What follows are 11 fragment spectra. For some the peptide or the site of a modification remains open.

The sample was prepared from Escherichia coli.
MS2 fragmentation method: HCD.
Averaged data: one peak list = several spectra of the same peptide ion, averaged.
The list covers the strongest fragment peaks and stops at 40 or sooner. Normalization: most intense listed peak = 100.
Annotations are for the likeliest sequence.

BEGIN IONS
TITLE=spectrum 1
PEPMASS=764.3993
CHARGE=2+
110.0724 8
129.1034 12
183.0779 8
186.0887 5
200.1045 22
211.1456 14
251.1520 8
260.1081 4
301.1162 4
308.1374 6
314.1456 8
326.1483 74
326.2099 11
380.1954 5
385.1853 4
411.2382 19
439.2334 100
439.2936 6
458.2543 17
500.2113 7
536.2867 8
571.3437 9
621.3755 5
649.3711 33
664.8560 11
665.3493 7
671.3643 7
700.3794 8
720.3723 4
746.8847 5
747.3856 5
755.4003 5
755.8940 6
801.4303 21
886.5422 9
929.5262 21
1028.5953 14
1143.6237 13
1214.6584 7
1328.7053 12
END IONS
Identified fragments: b2-17 (183.0779) | b2 (200.1045) | internal NAD (301.1162) | b3 (314.1456) | b4 (385.1853) | y3 (458.2543) | b5 (500.2113) | y4 (571.3437) | y11^2 (664.8560) | y11^2 13C (665.3493) | y5 (700.3794) | y12-17^2 (720.3723) | precursor-18^2 (755.4003) | precursor-17^2 (755.8940) | y6 (801.4303) | y7 (929.5262) | y8 (1028.5953) | y9 (1143.6237) | y10 (1214.6584) | y11 (1328.7053)
Top hit: AQNADVKTEIPRW
Confidence: firm, 99%
Matched intensity: 38%

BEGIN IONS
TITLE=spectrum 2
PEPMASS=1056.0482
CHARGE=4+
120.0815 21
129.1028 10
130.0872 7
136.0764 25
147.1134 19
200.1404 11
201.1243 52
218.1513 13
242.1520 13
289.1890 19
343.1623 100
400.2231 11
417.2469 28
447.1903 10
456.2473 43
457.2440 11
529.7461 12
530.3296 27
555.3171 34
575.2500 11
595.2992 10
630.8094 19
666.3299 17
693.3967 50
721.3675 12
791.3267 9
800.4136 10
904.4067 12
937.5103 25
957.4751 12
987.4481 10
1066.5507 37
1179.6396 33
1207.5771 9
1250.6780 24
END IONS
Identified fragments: y1-18 (129.1028) | y1-17 (130.0872) | imm. Y (136.0764) | y1 (147.1134) | y2-18 (200.1404) | a2 (201.1243) | y2 (218.1513) | internal IQ (242.1520) | y3 (289.1890) | b3 (343.1623) | y4-17 (400.2231) | y4 (417.2469) | internal PAYD (447.1903) | b4 (456.2473) | b4 13C (457.2440) | y5 (530.3296) | b5 (555.3171) | internal PAYDQ (575.2500) | y6 (693.3967) | y8 (937.5103) | b9 (957.4751) | y9 (1066.5507) | y10 (1179.6396) | y11 (1250.6780)
Top hit: DLNIVGMDVVEVAPAYDQSEITALAAATLALEMLYIQAAK
Confidence: good, 90%
Matched intensity: 82%

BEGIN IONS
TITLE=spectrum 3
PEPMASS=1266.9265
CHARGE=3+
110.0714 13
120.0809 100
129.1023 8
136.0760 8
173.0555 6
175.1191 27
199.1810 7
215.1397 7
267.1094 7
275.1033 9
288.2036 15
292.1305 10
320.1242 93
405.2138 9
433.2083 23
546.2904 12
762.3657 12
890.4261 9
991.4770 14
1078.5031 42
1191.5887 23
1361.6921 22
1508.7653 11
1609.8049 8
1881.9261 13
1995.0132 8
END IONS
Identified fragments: imm. H (110.0714) | imm. F (120.0809) | b2 (173.0555) | y1 (175.1191) | internal LT (215.1397) | internal HE (267.1094) | y2 (288.2036) | a3 (292.1305) | b3 (320.1242) | a4 (405.2138) | b4 (433.2083) | b5 (546.2904) | y6 (762.3657) | y7 (890.4261) | y8 (991.4770) | y9 (1078.5031) | y10 (1191.5887) | y12 (1361.6921) | y13 (1508.7653) | y14 (1609.8049) | y17 (1881.9261) | y18 (1995.0132)
Top hit: DGFLLTM(ox)TDDEGNIHELGTNTFGLISTQSEEEIR
Confidence: good, 90%
Matched intensity: 94%

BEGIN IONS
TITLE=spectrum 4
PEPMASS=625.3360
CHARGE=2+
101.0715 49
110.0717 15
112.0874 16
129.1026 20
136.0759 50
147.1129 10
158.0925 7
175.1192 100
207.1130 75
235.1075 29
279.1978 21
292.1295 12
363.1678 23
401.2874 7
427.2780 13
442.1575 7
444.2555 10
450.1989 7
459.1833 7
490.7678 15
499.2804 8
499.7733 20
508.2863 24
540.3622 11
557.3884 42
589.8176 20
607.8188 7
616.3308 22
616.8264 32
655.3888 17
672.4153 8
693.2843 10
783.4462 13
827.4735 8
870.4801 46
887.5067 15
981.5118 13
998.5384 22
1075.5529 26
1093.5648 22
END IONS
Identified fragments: imm. Q (101.0715) | imm. R-17 (112.0874) | imm. Y (136.0759) | y1-17 (158.0925) | y1 (175.1192) | a2 (207.1130) | b2 (235.1075) | internal YQ (292.1295) | b3 (363.1678) | y3-17 (427.2780) | y7^2 (444.2555) | b4 (450.1989) | internal QSQD (459.1833) | y8-18^2 (499.2804) | y8-17^2 (499.7733) | y8^2 (508.2863) | y4-17 (540.3622) | y4 (557.3884) | y9^2 (589.8176) | precursor-18^2 (616.3308) | precursor-17^2 (616.8264) | y5-17 (655.3888) | y5 (672.4153) | b6 (693.2843) | y6-17 (783.4462) | y7-17 (870.4801) | y7 (887.5067) | y8-17 (998.5384) | b9 (1075.5529)
Top hit: AYQSQDIIRR
Confidence: firm, 99%
Matched intensity: 83%

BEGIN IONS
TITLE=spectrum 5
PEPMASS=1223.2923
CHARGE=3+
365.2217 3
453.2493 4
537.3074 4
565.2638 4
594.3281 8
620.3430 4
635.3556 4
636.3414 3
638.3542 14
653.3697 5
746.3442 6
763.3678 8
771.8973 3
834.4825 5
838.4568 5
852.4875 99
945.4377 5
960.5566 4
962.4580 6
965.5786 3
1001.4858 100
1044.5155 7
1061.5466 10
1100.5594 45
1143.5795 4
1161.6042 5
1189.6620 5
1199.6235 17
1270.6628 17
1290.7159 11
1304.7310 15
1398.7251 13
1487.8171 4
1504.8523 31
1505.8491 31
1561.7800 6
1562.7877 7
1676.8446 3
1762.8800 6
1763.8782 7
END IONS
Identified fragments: y9 (1001.4858) | y10 (1100.5594) | y11 (1199.6235) | y12 (1270.6628) | y13 (1398.7251) | y14 (1561.7800) | y14 13C (1562.7877) | y16 (1762.8800) | y16 13C (1763.8782)
Top hit: APRGMLSHWMVIKDGIISNYQAVVPSTWNSGPR
Confidence: tentative, 60%
Next best: anything else [tentative, 40%]

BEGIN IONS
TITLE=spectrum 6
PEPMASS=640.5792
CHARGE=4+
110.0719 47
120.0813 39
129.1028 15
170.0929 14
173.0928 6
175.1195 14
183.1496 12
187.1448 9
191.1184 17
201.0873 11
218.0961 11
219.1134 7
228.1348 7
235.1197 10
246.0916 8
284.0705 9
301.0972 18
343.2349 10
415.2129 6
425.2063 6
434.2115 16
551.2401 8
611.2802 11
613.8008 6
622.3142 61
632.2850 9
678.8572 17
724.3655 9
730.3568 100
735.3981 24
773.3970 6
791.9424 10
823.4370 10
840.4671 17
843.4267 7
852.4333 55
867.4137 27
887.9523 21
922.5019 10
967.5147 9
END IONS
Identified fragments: imm. H (110.0719) | y1 (175.1195) | a3 (228.1348) | y10^3 (415.2129) | y10-17^2 (613.8008) | y10^2 (622.3142) | y11^2 (678.8572) | y12^2 (735.3981) | y13^2 (791.9424) | y14^2 (840.4671)
Top hit: ASPHDEDKPILLPGEWEVNTRR
Confidence: good, 90%
Matched intensity: 29%

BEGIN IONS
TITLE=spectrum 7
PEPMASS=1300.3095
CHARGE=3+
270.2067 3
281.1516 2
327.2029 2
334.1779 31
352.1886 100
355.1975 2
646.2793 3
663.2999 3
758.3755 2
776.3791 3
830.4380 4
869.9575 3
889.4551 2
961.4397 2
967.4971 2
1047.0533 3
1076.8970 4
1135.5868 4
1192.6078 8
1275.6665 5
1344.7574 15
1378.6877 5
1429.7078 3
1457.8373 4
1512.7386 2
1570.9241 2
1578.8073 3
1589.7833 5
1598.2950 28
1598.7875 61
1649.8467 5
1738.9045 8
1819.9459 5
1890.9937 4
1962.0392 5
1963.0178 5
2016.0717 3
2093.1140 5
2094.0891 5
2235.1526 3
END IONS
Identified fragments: b7^2 (352.1886) | y9 (830.4380) | y10 (967.4971) | y12 (1135.5868) | y13 (1192.6078) | y26^2 (1275.6665) | y14 (1378.6877) | y32^2 (1512.7386) | y16 (1578.8073) | y34-18^2 (1589.7833) | y34^2 (1598.7875) | y17 (1649.8467) | y19 (1819.9459) | y20 (1890.9937) | y21 (1962.0392) | y21 13C (1963.0178) | y23 (2235.1526)
Top hit: ASTSTVRTAGSSGAN(deam)PFAC(cam)IAAGIASLWGPAHGGANEAALK
Confidence: good, 90%
Matched intensity: 62%

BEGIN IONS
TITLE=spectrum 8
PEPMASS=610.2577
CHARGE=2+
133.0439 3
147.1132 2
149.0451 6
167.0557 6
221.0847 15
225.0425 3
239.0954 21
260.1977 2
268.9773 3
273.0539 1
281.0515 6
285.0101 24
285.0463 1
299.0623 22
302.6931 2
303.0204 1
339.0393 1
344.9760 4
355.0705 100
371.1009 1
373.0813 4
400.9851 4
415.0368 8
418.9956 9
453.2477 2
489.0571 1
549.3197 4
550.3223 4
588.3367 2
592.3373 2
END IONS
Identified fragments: imm. C(cam) (133.0439) | y1 (147.1132) | y2 (260.1977) | b2 (273.0539) | y6 (588.3367)
Top hit: C(pyrocam)EAC(cam)QGDGVIK
Confidence: good, 90%
Matched intensity: 4%

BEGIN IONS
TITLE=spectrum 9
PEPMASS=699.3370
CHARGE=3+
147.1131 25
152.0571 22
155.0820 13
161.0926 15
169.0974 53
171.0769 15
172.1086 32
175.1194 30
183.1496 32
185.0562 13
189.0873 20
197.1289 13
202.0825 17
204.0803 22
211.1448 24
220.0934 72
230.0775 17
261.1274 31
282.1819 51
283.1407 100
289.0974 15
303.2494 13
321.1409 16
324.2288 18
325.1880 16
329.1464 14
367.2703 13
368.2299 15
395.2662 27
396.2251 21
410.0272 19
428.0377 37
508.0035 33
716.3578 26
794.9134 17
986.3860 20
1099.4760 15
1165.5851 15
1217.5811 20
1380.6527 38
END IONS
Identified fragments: b2 (169.0974) | y2-18 (202.0825) | y2 (220.0934) | b3 (282.1819) | internal PGQ (283.1407) | y3 (321.1409) | internal PIL (324.2288) | a4 (367.2703) | b4 (395.2662) | internal PGQI (396.2251) | y7 (716.3578) | y11 (1165.5851) | b12 (1217.5811) | b13 (1380.6527)
Top hit: APILSDSSC(cam)KSAYPGQITSN
Confidence: good, 90%
Matched intensity: 48%

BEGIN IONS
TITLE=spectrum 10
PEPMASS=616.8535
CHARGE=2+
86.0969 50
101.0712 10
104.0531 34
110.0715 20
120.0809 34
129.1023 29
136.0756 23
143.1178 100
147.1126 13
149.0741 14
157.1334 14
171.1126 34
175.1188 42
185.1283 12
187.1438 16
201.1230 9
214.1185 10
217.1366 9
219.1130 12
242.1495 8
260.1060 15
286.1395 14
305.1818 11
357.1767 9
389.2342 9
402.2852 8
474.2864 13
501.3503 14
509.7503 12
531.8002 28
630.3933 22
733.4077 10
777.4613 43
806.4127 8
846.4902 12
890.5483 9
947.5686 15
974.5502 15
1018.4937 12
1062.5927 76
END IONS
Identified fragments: imm. L/I (86.0969) | imm. F (120.0809) | a2 (143.1178) | b2 (171.1126) | y1 (175.1188) | b3 (286.1395) | y6^2 (389.2342) | y3 (402.2852) | y8^2 (474.2864) | y4 (501.3503) | y9^2 (531.8002) | y5 (630.3933) | y6 (777.4613) | y7 (890.5483) | y8 (947.5686) | y9 (1062.5927)
Top hit: AVN(deam)GLFEVVKR
Confidence: firm, 99%
Matched intensity: 60%

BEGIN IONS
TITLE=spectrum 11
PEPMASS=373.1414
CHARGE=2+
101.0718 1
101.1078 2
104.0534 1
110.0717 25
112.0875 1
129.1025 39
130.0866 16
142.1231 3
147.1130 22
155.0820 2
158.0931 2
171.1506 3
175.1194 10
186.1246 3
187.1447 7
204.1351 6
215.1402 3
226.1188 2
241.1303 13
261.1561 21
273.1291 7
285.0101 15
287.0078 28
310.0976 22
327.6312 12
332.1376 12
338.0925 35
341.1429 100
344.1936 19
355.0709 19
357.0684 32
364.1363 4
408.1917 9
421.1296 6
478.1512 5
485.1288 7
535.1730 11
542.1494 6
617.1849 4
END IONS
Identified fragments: imm. K (101.1078) | imm. M (104.0534) | imm. H (110.0717) | y1-18 (129.1025) | y1-17 (130.0866) | y1 (147.1130) | y2-18 (186.1246) | y2 (204.1351) | y5-64^2 (241.1303) | y3 (261.1561) | y5^2 (273.1291) | a3 (310.0976) | b3 (338.0925) | precursor-64^2 (341.1429) | y4-64 (344.1936) | precursor-18^2 (364.1363) | y4 (408.1917) | b4-64 (421.1296) | b5-64 (478.1512) | b4 (485.1288) | b6-64 (535.1730) | b5 (542.1494)
Top hit: C(pyrocam)GHM(ox)GGK
Confidence: firm, 99%
Matched intensity: 71%